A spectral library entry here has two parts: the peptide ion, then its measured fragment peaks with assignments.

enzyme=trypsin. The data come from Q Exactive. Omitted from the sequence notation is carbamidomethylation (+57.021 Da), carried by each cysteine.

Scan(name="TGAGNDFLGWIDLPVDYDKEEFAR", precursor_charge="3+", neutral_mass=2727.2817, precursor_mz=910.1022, mz=np.array([197.129, 201.124, 211.144, 216.114, 226.119, 229.119, 230.077, 230.113, 243.109, 244.109, 272.176, 287.100, 287.134, 312.156, 339.132, 356.158, 357.192, 384.152, 393.223, 401.180, 415.199, 431.195, 448.220, 472.221, 481.170, 498.194, 499.180, 516.205, 517.202, 522.267, 556.273, 557.310, 585.304, 590.246, 600.241, 614.300, 628.234, 644.340, 645.257, 646.253, 651.306, 732.365, 741.329, 758.344, 759.328, 776.363, 779.410, 780.403, 815.371, 894.441, 976.977, 1057.499, 1086.533, 1172.526, 1174.496, 1231.726, 1232.726, 1271.582, 1368.645, 1481.720, 1596.765, 1598.750, 1709.842, 1710.803]), RelativeIntensity=np.array([3, 6, 3, 4, 27, 3, 3, 12, 9, 27, 6, 9, 4, 11, 3, 3, 12, 9, 3, 3, 7, 7, 63, 20, 4, 8, 22, 7, 3, 8, 3, 3, 13, 3, 7, 13, 4, 9, 4, 8, 8, 3, 3, 3, 6, 3, 19, 7, 3, 11, 4, 19, 3, 17, 3, 7, 8, 8, 100, 11, 17, 7, 7, 8]), ion=["int. PV", "int. ID-CO", "int. LP", "int. GW-CO", "", "int. ID", "int. ND", "b3", "int. AGN", "int. GW", "", "int. GND", "b4", "int. PVD", "", "", "int. LGW", "b5-NH3", "y3", "b5", "int. WID", "", "", "int. GWID", "", "b6-H2O", "b6-NH3", "b6", "", "y4", "", "", "", "int. PVDYD", "", "", "", "", "b7-H2O", "b7-NH3", "y5", "y12-H2O^2", "", "b8-H2O", "b8-NH3", "b8", "y6", "", "b9-H2O", "y7", "y16^2", "y8", "", "y9", "", "", "", "y10", "y11", "y12", "y13", "", "y14", ""])
Confidence in the match: 0.99